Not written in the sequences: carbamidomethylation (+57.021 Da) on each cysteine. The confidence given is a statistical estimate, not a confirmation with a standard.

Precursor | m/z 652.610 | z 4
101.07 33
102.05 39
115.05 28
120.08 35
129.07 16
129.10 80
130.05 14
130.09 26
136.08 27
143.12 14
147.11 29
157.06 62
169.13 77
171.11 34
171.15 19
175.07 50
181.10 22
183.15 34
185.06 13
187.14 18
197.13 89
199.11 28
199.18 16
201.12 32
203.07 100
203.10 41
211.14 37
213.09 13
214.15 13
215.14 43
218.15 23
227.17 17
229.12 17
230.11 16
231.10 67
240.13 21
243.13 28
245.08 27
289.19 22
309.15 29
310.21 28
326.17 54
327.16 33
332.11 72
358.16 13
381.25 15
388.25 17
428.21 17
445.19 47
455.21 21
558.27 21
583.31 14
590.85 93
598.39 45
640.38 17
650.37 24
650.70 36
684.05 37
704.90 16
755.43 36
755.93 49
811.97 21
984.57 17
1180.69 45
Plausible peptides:
1) SDELLTPTQITEVPVEEKPIVAAK 99%
Elemental formula: C116H195N27O40
Calculated monoisotopic mass: 2606.4055 Da
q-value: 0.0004
Precursor neutral mass: 2606.411 Da
Annotated peaks:
147.11 y1
218.15 y2
289.19 y3
388.25 y4
598.39 y6
984.57 y9
1180.69 y11
590.85 y11++
640.38 y12++
704.90 y13++
755.43 y14++
811.97 y15++
650.37 y18+++
684.05 y19+++
203.07 b2
332.11 b3
445.19 b4
558.27 b5
129.10 y1-H2O
130.09 y1-NH3
201.12 y2-NH3
185.06 b2-H2O
175.07 a2
309.15 internal PTQ-H2O
310.21 internal PIV
326.17 internal EVP
327.16 internal PTQ
358.16 internal DEL
381.25 internal PIVA
428.21 internal TPTQ
455.21 internal PVEE
583.31 internal PVEEK
101.07 immonium Q
102.05 immonium E
650.70 y18+++ iso1
755.93 y14++ iso1

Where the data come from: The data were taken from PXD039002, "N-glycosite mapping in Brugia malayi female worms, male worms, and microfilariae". Origin (species): Brugia malayi. Conditions of this sample: material: microfilariae; time: microfilariae; treatment: PNGase F deglycosylation in 18O water; extract: total tryptic peptides (no enrichment). Digestion enzyme: trypsin. These are HCD spectra acquired on Q Exactive.